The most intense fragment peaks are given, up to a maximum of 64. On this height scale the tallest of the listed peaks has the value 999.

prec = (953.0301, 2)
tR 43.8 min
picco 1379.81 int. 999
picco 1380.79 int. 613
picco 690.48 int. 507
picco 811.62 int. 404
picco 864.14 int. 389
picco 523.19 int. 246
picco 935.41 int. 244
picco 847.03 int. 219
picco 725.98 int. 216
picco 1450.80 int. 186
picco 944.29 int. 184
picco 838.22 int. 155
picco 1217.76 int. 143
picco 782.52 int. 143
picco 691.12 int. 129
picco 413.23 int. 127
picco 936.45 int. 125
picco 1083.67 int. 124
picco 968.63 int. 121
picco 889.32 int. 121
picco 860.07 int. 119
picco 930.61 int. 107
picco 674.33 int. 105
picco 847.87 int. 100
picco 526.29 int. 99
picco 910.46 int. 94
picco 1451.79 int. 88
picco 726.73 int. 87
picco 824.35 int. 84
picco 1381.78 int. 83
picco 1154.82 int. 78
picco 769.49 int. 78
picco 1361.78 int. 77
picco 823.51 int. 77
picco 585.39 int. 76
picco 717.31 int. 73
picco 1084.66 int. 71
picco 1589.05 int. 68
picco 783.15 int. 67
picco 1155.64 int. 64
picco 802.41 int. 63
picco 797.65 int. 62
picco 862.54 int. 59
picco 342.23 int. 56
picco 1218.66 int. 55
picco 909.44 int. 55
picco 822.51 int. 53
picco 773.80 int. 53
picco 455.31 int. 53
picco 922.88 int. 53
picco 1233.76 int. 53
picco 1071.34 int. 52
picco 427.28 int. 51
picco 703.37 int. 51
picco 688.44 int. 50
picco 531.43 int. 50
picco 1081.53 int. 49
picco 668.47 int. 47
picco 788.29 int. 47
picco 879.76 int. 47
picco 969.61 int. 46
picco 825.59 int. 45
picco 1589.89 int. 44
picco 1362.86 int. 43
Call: VIQ[Deamidated]IAPQADAQTHTIAVK [99%]
Explained intensity: 53%
Organism: Acidithiobacillus caldus
Measured neutral mass: 1904.046 Da
Matched peaks: y5 = 531.43 | y6 = 668.47 | y7 = 769.49 | y9 = 968.63 | y10 = 1083.67 | y11 = 1154.82 | y13 = 1379.81 | y13²⁺ = 690.48 | y14 = 1450.80 | y14²⁺ = 725.98 | y15²⁺ = 782.52 | y16²⁺ = 847.03 | b3 = 342.23 | b4 = 455.31 | b5 = 526.29 | b8 = 822.51 | y13-H2O = 1361.78 | y16-H2O²⁺ = 838.22 | a4 = 427.28 | precursor-H2O²⁺ = 944.29 | y9 M+1 = 969.61 | y10 M+1 = 1084.66 | y11 M+1 = 1155.64 | y13 M+1 = 1380.79 | y14 M+1 = 1451.79

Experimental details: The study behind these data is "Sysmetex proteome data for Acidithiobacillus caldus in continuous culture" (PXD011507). This one is from Acidithiobacillus caldus. Reference proteome of the acidophilic sulfur-oxidising bacterium Acidithiobacillus caldus grown axenically in continuous culture, part of a biomining project studying planktonic and biofilm cells of single and mixed acidophile cultures on chalcopyrite. The peptides come from proteins digested with trypsin. Acquisition details: instrument LTQ Orbitrap Elite, fragmentation CID. Fragment m/z values are accurate only to about 0.5.